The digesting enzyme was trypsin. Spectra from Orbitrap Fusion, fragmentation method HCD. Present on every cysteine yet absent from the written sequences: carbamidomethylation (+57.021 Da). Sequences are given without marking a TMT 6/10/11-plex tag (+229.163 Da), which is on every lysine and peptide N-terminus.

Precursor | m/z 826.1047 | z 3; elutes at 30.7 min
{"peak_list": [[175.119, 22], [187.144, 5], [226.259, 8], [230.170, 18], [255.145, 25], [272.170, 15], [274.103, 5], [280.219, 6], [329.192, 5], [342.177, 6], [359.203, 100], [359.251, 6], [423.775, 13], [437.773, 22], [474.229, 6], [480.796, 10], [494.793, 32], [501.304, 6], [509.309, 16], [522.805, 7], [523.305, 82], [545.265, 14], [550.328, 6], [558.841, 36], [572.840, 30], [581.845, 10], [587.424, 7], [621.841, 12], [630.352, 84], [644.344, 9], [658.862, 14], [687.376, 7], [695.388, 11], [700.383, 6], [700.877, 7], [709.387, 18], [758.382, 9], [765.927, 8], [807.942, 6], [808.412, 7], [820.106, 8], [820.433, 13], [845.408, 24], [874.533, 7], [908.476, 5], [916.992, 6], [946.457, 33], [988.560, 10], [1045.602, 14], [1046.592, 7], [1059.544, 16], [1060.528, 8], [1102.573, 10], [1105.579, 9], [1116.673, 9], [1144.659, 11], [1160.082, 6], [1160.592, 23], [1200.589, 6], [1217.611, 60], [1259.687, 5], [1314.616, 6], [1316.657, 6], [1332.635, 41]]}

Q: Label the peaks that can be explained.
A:
359.203,y3
630.352,b8²⁺
523.305,b6²⁺
1217.611,y12
1332.635,y13
946.457,y9
494.793,b5²⁺
572.840,b7²⁺
255.145,y2-NH3
845.408,y8
1160.592,y11
175.119,y1
437.773,b4²⁺
230.170,tag ion
709.387,b10²⁺
1059.544,y10
272.170,y2
1045.602,b6
545.265,y5
658.862,b9²⁺
820.433,p-NH3³⁺
621.841,b8-NH3²⁺
1144.659,b7
758.382,y7
1116.673,a7
765.927,b11²⁺
820.106,p-H2O³⁺
587.424,b1
874.533,b4
700.877,b10-NH3²⁺
700.383,b10-H2O²⁺
342.177,y3-NH3
1314.616,y13-H2O
474.229,y4
807.942,b12-NH3²⁺
1200.589,y12-NH3
916.992,b14²⁺
908.476,b14-NH3²⁺
1259.687,b8
274.103,int. N(+0.98)GT

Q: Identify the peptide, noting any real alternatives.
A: KGTENGVN(+0.98)GTLTSNVADSPR [99%]